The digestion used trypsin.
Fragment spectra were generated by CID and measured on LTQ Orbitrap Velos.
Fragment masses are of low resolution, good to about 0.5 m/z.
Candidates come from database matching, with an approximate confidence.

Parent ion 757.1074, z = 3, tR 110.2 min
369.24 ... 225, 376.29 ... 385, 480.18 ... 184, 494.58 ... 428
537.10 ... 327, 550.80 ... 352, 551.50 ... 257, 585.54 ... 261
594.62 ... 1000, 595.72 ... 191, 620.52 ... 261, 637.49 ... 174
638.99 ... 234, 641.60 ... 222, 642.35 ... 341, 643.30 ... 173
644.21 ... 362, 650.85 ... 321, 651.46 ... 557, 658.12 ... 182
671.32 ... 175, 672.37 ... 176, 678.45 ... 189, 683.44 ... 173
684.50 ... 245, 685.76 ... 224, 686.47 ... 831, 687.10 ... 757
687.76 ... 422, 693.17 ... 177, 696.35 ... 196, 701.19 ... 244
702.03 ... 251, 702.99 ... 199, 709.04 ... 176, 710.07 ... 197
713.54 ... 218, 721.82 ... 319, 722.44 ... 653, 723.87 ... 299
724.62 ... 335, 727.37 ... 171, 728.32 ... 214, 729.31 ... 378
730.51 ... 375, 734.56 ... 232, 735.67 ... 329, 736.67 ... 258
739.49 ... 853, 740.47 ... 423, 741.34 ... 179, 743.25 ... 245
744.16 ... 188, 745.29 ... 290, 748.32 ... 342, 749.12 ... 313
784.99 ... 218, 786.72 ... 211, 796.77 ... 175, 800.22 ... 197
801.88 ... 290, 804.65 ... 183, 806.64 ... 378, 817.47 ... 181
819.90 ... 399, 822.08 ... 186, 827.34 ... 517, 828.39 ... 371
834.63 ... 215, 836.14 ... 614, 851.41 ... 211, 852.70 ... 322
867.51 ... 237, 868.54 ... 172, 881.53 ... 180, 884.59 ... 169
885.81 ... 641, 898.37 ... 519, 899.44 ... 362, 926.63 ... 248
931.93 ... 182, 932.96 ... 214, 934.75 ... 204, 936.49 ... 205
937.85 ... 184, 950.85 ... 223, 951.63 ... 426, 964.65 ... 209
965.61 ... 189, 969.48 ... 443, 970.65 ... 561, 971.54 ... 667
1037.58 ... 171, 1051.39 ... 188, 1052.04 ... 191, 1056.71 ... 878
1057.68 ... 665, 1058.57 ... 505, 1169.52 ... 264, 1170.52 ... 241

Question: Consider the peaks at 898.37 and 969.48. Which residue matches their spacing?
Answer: The separation is 71.11, consistent with alanine (A) at residue mass 71.04.

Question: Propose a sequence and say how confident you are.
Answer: [+229.1629]-VK[+229.1629]GPFLSLAAC[+125.0477]VMPPR [0.99]

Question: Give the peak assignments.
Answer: 369.24: y3, 494.58: b5 2+, 550.80: b6 2+, 594.62: b7 2+, 650.85: b8 2+, 686.47: b2 or b9 2+, 722.44: b10 2+, 827.34: y6, 836.14: b11 2+, 885.81: b12 2+, 898.37: y7, 899.44: y7 isotope, 969.48: y8, 1169.52: y10, 1170.52: y10 isotope

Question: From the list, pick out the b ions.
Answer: b5, b6, b7, b8, b10, b11 and b12.